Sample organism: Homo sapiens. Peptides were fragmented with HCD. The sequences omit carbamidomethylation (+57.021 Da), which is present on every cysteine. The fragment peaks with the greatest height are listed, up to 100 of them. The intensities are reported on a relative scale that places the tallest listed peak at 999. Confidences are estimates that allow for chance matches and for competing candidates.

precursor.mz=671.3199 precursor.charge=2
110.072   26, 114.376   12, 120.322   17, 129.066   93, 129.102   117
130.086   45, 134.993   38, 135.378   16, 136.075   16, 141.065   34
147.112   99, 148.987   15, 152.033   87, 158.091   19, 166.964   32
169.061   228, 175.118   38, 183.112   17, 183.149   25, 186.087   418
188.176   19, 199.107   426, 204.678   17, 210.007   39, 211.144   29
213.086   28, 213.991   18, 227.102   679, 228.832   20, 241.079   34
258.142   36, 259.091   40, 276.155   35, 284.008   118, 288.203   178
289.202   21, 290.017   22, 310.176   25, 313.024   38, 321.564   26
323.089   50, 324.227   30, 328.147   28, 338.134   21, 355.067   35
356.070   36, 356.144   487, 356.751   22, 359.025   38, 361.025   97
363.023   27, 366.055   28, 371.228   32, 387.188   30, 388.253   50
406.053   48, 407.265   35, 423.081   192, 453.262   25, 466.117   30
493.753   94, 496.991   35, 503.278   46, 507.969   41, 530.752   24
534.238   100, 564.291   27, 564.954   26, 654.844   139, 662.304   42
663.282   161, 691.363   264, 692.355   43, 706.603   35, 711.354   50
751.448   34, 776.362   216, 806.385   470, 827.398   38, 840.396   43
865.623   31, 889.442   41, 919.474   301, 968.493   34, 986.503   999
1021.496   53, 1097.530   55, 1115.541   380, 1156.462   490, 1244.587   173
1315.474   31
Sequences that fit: {"PEEPLLEEEEK": "90%"}
Modifications: none; Molecular formula: C58H92N12O24; Mass error: -7.1 ppm; Intensity explained: 49%; Backbone bonds with an ion: 9 of 10; Source protein: Reticulon-2 (RTN2, O75298); Protein positions: 231-241; Organism: Homo sapiens; Residues the ladder does not order: none
Ions assigned:
m/z 147.112: y(1)
m/z 276.155: y(2)
m/z 534.238: y(4)
m/z 663.282: y(5)
m/z 776.362: y(6)
m/z 889.442: y(7)
m/z 986.503: y(8)
m/z 493.753: y(8)^2+
m/z 1115.541: y(9)
m/z 1244.587: y(10)
m/z 227.102: b(2)
m/z 356.144: b(3)
m/z 129.102: y(1)-H2O
m/z 130.086: y(1)-NH3
m/z 258.142: y(2)-H2O
m/z 387.188: y(3)-H2O
m/z 968.493: y(8)-H2O
m/z 1097.530: y(9)-H2O
m/z 338.134: b(3)-H2O
m/z 199.107: a(2)
m/z 328.147: a(3)
m/z 183.149: int PL-CO
m/z 211.144: int PL
m/z 241.079: int EE-H2O
m/z 259.091: int EE
m/z 324.227: int PLL
m/z 711.354: int PLLEEE